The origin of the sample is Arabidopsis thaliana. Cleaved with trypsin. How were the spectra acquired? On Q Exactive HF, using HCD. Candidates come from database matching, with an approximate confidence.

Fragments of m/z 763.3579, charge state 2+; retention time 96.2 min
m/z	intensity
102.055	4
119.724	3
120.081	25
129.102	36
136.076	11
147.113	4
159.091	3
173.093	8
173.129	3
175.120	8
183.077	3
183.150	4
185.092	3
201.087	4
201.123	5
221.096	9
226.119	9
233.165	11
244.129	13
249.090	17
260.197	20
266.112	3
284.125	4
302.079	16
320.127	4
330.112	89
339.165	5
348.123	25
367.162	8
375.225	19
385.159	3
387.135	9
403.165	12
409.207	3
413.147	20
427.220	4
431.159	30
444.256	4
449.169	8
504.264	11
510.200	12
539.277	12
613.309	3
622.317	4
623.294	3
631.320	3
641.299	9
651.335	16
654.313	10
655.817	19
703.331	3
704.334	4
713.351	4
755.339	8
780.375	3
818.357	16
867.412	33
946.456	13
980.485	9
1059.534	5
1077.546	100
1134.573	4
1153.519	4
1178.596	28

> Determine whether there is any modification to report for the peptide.
Yes, the following: oxidation on M3.

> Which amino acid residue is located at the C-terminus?
Leucine or isoleucine, i.e. L/I.

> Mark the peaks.
102.055 → a1
120.081 → Imm-F
173.093 → a2
173.129 → internal LS-CO
183.077 → b2-H2O
201.087 → b2
201.123 → internal LS
221.096 → internal M[+15.9949]T-CO
244.129 → internal DK
249.090 → internal M[+15.9949]T
260.197 → y2
284.125 → b3-CH4SO
320.127 → a3
330.112 → b3-H2O
348.123 → b3
375.225 → y3
427.220 → internal PLSE
431.159 → b4-H2O
449.169 → b4
504.264 → y4
539.277 → y9++
641.299 → b6-H2O
651.335 → y5
654.313 → y11-H2O++
703.331 → internal PLSEFE
780.375 → y6
867.412 → y7
980.485 → y8
1059.534 → y9-H2O
1077.546 → y9
1178.596 → y10

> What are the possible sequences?
EAM[+15.9949]TPLSEFEDKL - high

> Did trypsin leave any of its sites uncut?
Yes, 1; the enzyme did not cut after K12.

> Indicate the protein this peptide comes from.
Elongation factor 2 (LOS1, Q9ASR1), residues 831 to 843.

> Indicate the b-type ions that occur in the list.
b2, b3 and b4.